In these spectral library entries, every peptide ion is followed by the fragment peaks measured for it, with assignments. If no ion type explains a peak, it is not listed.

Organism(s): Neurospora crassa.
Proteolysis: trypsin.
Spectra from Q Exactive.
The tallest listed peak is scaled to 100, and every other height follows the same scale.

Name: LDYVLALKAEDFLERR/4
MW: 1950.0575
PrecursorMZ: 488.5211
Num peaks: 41
112.09 5 imm R-NH3
120.08 36 imm F
136.08 96 imm Y
157.13 26 int. LA-CO
166.11 8 y2²⁺
175.12 59 y1
185.13 14 int. LA
185.16 16 int. VL-CO
200.14 3 int. KA
201.12 40 a2
213.16 12 int. VL
229.12 19 b2
235.14 61 int. YV-CO
242.19 10 int. LK
251.10 100 int. DY-CO
263.14 22 int. YV
279.10 64 int. DY
284.20 13 int. VLA
314.19 4 y2-NH3
331.22 13 y2
360.71 29 y5²⁺
378.17 18 int. DYV
384.26 4 int. ALKA
418.22 9 y6²⁺
444.21 4 int. KAED
482.75 3 y7²⁺
518.26 28 y8²⁺
573.80 5 y9-NH3²⁺
582.31 38 y9²⁺
638.85 42 y10²⁺
674.37 52 y11²⁺
703.39 9 y5-NH3
720.42 20 y5
730.92 52 y12²⁺
731.41 53 y12²⁺ isotope
780.46 21 y13²⁺
818.42 9 y6-NH3
835.44 5 y6
947.46 9 y7-NH3
1018.49 14 y8-NH3
1035.52 4 y8
How sure: very strong, 99%